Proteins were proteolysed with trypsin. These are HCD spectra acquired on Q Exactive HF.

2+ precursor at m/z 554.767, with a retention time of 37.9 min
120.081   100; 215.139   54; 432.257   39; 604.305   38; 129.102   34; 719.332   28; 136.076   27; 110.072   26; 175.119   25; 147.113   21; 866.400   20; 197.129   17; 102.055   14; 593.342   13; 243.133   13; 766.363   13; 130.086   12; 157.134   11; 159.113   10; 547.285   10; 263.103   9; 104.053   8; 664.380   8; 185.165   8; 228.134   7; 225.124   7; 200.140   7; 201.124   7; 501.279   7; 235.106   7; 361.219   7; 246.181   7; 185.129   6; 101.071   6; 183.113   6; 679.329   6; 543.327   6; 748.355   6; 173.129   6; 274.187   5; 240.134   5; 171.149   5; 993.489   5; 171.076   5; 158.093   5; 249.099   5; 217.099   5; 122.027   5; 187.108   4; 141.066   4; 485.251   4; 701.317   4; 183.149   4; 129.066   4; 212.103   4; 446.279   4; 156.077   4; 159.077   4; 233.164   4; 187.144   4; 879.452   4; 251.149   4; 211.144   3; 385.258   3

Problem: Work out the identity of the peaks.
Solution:
175.119  y1
274.187  y2
361.219  y3
432.257  y4
547.285  y5
604.305  y6
719.332  y7
866.400  y8
243.133  b2
158.093  y1-NH3
701.317  y7-H2O
225.124  b2-H2O
102.055  a1
215.139  a2
141.066  int(AS-H2O)
159.077  int(AS)
159.113  int(SV-CO)
187.108  int(SV)
235.106  int(FD-CO)
263.103  int(FD)
120.081  immonium F

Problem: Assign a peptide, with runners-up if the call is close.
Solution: ELFDGN(+0.98)ASVR, very strong, 99%

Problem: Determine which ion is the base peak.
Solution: The identity of the m/z 120.081 peak is immonium F: the immonium ion of phenylalanine.

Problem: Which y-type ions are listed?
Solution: y1, y2, y3, y4, y5, y6, y7 and y8.

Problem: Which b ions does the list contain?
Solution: b2.